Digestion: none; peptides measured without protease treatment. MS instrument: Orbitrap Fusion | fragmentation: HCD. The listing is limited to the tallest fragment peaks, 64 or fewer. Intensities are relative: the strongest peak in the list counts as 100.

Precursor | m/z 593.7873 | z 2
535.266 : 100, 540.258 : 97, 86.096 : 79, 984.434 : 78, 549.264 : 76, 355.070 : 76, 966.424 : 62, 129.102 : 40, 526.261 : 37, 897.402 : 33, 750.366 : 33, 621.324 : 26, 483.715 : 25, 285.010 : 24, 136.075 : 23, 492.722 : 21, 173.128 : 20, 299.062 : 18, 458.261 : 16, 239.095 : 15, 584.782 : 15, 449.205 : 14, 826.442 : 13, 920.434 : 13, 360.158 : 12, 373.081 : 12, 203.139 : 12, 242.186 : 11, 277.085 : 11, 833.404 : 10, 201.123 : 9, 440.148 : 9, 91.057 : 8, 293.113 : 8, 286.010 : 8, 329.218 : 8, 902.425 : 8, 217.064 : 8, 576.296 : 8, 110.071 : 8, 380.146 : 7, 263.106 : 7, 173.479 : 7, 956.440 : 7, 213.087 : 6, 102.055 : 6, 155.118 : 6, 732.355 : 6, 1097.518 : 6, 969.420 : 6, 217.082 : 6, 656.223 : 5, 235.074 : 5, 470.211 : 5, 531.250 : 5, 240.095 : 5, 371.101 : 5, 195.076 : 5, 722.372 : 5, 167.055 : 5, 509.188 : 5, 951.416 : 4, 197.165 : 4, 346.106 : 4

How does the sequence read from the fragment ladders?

Neutral mass 1185.560 Da (precursor m/z 593.7873, 2+).

b series (read from the N-terminus; start 1.007, a proton):
b2 242.186: +241.179 = possibly K + L/I
b3 329.218: +87.032 = S
b4 458.261: +129.043 = E
b5 621.324: +163.063 = Y
b6 750.366: +129.042 = E
b7 897.402: +147.036 = M(+15.99)
b8 984.434: +87.032 = S
b9 1097.518: +113.084 = L/I
From the final b ion to the full peptide (MH+, water subtracted): 71.04 = A

What the steps support is <241.179>SEYEM(+15.99)SLA; they leave the rest open. Leu and Ile weigh the same, so both are written L.

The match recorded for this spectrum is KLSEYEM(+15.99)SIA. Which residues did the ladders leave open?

241.179 Da is KL, whose residues add up to 241.179.
Whole peptide: calculated 1185.559 Da, measured 1185.560.

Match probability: 99%
Fragment annotation: 203.139 = y2, 242.186 = b2, 329.218 = b3, 458.261 = b4, 621.324 = b5, 750.366 = b6, 897.402 = b7, 449.205 = b7++, 984.434 = b8, 492.722 = b8++, 1097.518 = b9, 549.264 = b9++, 732.355 = b6-H2O, 833.404 = b7-CH4SO, 920.434 = b8-CH4SO, 966.424 = b8-H2O, 483.715 = b8-H2O++, 540.258 = b9-H2O++, 722.372 = a6, 956.440 = a8, 584.782 = precursor-H2O++, 173.128 = int LS-CO, 201.123 = int LS, 217.064 = int M(+15.99)S-H2O, 217.082 = int SE, 235.074 = int M(+15.99)S, 277.085 = int EM(+15.99), 293.113 = int EY, 380.146 = int SEY, 440.148 = int YEM(+15.99), 509.188 = int SEYE, 86.096 = L/I immonium, 102.055 = E immonium, 136.075 = Y immonium